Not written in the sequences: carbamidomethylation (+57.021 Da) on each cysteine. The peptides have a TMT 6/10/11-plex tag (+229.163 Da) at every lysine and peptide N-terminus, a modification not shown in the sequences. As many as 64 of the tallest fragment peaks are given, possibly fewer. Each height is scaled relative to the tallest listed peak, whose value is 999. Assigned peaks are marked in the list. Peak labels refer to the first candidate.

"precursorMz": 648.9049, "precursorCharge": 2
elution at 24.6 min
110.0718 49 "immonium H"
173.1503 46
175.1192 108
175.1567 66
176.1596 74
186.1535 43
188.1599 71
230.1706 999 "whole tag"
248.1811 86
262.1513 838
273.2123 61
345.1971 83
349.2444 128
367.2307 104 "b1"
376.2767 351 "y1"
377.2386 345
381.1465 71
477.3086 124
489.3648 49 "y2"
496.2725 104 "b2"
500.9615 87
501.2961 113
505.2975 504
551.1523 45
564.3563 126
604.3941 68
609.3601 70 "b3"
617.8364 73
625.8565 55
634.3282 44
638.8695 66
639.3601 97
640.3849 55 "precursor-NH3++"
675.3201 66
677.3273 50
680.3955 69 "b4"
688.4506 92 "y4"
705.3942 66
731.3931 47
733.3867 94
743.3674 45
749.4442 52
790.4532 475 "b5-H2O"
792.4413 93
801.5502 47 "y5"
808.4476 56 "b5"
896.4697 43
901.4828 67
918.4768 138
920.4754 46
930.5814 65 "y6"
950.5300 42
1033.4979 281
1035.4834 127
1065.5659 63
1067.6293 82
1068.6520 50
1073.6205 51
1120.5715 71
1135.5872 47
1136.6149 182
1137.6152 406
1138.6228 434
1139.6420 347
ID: HELAQLK
Estimated confidence: almost certain
Molecular formula: C53[13C]8H103N13[15N]2O15
Precursor error: -1.1 ppm
Bonds covered: 6 of 6
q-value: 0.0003
Taxon: Mus musculus
Observed mass: 1295.795 Da
Residues the ladder does not order: none

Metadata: The sample comes from Mus musculus. Conditions of this sample: material: brain; tmt mix: wobbler and wild type; fraction: 12. The sample was digested using trypsin. Instrument of acquisition: Q Exactive.